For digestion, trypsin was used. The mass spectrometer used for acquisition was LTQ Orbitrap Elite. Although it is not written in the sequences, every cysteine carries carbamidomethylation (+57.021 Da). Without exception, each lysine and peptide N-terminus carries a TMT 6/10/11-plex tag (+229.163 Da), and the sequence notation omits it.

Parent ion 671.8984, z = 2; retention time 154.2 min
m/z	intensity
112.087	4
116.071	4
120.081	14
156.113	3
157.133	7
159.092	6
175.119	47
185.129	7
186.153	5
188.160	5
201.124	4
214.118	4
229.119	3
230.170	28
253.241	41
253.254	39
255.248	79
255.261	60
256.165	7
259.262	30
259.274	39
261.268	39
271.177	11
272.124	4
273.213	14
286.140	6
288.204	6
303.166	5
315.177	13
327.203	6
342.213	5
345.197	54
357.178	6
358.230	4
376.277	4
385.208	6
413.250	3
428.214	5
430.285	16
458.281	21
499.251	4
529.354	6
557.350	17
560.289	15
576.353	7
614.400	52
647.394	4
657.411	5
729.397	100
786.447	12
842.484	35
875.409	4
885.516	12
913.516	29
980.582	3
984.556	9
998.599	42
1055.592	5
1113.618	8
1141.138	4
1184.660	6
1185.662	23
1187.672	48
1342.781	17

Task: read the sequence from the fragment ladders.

The precursor has m/z 671.8984 and charge 2+, which gives a neutral mass of 1341.782 Da.

From the C-terminus, the y series, with water plus one proton (19.018) as its origin:
y1 175.119: +156.101 = R
y2 288.204: +113.085 = L/I
y(n) 614.400: +326.196 = residues left unassigned
y(n) 786.447: +172.047 = maybe D + G; order not shown
y(n) 885.516: +99.069 = V
y(n) 998.599: +113.083 = L/I
Between the last y ion and the whole peptide (MH+): 344.19 = D with the terminal +229.16

b series, read from the N-terminus, beginning at a proton (1.007):
b1 345.197: +344.190 = D with the terminal +229.16
b2 458.281: +113.084 = L/I
b3 557.350: +99.069 = V
b5 729.397: +172.047 = maybe D + G; order not shown
b6 842.484: +113.087 = L/I
b7 913.516: +71.032 = A
b8 984.556: +71.040 = A
b9 1055.592: +71.036 = A
Step from the final b ion to the whole peptide (MH+ - H2O): 269.19 = maybe L/I + R; order not shown

Reading, N- to C-terminus: DLV<gap 172.047>LAAALR (unresolved stretches are given as masses). L = Leu or Ile.

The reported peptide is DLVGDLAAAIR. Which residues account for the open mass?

Gap 172.047 -> GD (172.048)
The whole peptide comes to 1341.782 Da, against 1341.782 measured.

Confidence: 0.99
Peak identities: {"112.087": "immonium R-NH3", "157.133": "int(LA-CO)", "175.119": "y1", "185.129": "int(LA)", "201.124": "int(DL-CO)", "214.118": "int(AAA)", "229.119": "int(DL)", "230.170": "intact tag", "256.165": "int(LAA)", "271.177": "y2-NH3", "272.124": "int(VGD)", "286.140": "int(GDL)", "288.204": "y2", "327.203": "int(LAAA)", "342.213": "y3-NH3", "345.197": "b1", "357.178": "int(GDLA)", "385.208": "int(LVGD)", "413.250": "y4-NH3", "458.281": "b2", "529.354": "a3", "557.350": "b3", "614.400": "y6", "729.397": "b5", "786.447": "y8", "842.484": "b6", "885.516": "y9", "913.516": "b7", "980.582": "y10-H2O", "984.556": "b8", "998.599": "y10", "1055.592": "b9", "1342.781": "prec"}
Likely co-fragmented peptide: QSDWETAFVAAAEK (3+, m/z 671.02): y1 376.277, b3 560.289, y3 576.353, y4 647.394, b5 875.409